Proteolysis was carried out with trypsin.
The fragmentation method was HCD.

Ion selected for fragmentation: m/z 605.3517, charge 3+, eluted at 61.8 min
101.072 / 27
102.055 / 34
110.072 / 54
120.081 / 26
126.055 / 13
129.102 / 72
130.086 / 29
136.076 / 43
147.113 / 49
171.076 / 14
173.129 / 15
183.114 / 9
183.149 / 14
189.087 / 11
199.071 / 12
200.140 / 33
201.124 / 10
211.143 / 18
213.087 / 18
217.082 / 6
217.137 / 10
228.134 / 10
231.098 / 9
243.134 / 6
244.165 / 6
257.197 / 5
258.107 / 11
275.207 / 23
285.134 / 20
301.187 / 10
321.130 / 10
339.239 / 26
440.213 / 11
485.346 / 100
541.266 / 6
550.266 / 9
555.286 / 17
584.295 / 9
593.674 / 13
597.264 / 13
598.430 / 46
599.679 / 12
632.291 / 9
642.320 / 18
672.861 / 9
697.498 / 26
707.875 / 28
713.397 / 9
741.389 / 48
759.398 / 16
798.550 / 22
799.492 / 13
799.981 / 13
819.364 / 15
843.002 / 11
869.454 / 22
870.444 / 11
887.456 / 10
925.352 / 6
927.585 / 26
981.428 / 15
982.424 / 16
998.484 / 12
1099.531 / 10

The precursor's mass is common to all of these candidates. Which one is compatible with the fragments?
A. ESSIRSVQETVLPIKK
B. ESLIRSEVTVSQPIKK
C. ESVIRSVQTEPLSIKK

A fits best. Ion matches (b and y): 12 for A, 6 for B and 5 for C.

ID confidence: near certain
Peak assignments:
y1: 147.11
y2: 275.21
y4: 485.35
y5: 598.43
y6: 697.50
y7: 798.55
y8: 927.59
y14++: 799.49
y15++: 843.00
b2: 217.08
b7: 759.40
b8: 887.46
y1-H2O: 129.10
y1-NH3: 130.09
y2-H2O: 257.20
b2-H2O: 199.07
b5-H2O: 555.29
b6-H2O: 642.32
b7-H2O: 741.39
b8-H2O: 869.45
b8-NH3: 870.44
b9-H2O: 998.48
b10-H2O: 1099.53
b10-H2O++: 550.27
a1: 102.06
a2: 189.09
p-NH3+++: 599.68
SI-CO internal: 173.13
SI-H2O internal: 183.11
LP-CO internal: 183.15
VQ-CO internal: 200.14
SI internal: 201.12
LP internal: 211.14
ET-H2O internal: 213.09
VQ internal: 228.13
ET internal: 231.10
QE internal: 258.11
PIK internal: 339.24
immonium Q: 101.07